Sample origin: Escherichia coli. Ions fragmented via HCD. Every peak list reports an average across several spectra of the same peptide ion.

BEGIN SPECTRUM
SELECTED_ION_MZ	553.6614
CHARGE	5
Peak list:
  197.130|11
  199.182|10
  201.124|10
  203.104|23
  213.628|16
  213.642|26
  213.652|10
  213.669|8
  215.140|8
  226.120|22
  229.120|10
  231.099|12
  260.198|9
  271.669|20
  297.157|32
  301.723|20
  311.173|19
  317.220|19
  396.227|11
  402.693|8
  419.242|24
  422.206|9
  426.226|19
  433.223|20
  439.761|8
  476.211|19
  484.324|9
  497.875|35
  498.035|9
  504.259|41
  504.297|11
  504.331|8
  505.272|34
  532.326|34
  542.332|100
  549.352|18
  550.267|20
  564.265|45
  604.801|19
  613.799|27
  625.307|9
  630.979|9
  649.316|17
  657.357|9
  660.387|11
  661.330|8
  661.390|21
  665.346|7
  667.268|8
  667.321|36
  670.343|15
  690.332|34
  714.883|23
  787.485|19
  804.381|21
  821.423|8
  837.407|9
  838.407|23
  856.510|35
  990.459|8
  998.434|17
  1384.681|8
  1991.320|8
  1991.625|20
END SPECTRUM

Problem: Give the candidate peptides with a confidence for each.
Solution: RFEAYHWHVIH[+79.9663]EIDGHDPQAVK (confidence 0.99)

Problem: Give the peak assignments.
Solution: 271.67 is y5^2+, 297.16 is int PQA, 317.22 is y3, 396.23 is int PQAV, 402.69 is b6^2+, 426.23 is y8^2+, 433.22 is b3, 504.26 is b4, 542.33 is y5, 564.27 is b8^2+, 604.80 is y11^2+, 613.80 is b9^2+, 649.32 is b5-H2O, 657.36 is y6, 661.33 is b10-H2O^2+, 667.32 is b5, 670.34 is b10^2+, 804.38 is b6, 990.46 is b7